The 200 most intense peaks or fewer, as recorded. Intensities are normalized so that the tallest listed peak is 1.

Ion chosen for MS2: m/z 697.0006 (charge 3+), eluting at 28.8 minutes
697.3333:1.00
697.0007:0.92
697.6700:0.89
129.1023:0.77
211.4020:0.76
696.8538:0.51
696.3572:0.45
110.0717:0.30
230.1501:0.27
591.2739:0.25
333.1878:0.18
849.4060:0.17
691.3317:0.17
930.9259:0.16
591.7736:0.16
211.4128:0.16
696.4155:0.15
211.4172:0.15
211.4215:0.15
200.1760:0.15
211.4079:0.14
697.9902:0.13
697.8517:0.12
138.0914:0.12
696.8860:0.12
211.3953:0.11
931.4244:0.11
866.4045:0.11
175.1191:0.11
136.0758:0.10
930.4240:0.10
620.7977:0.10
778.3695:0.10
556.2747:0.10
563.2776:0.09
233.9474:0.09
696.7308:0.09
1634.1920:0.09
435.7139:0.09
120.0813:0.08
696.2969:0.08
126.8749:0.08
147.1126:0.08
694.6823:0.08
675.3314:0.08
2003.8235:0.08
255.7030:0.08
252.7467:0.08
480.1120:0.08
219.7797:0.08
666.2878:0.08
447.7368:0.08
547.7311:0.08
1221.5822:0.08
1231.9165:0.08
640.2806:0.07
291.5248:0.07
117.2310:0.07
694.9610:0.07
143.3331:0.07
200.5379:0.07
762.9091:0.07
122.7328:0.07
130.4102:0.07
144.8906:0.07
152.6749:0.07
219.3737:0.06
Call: TKEMLEHELEASQTEGTR
ID confidence: 90%
Mods: none; Formula: C85H141N25O34S; Calculated mass: 2087.9793 Da; Precursor error: +0.3 ppm; Bond coverage: 8 of 17; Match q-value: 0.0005; From protein: Probable 6-phospho-beta-glucosidase (licH, P46320); Taxon: Bacillus subtilis; Neutral mass: 2087.980 Da; Order not fixed by the main ion series: T1-K2, E3-L9, T14-E15, G16-T17
Fragment assignments: imm. H (110.0717), y1 (175.1191), b2 (230.1501), y3 (333.1878), b9^2 (556.2747), y5 (563.2776), b10^2 (620.7977), y6 (691.3317), p^3 (697.0007), p^3 iso1 (697.3333), p^3 iso2 (697.6700), y7 (778.3695), y8 (849.4060), y16^2 (930.4240), y16^2 iso1 (930.9259), y16^2 iso2 (931.4244)

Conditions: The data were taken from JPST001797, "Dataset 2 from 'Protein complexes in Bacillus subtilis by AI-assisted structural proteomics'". The analysed material came from Bacillus subtilis subsp. subtilis str. 168. Experimental condition: strain: 168; material: cell debris (insoluble fraction); treatment: in-cell crosslinking with DSSO; fraction: SCX 14. enzyme=trypsin. MS instrument: Q Exactive HF.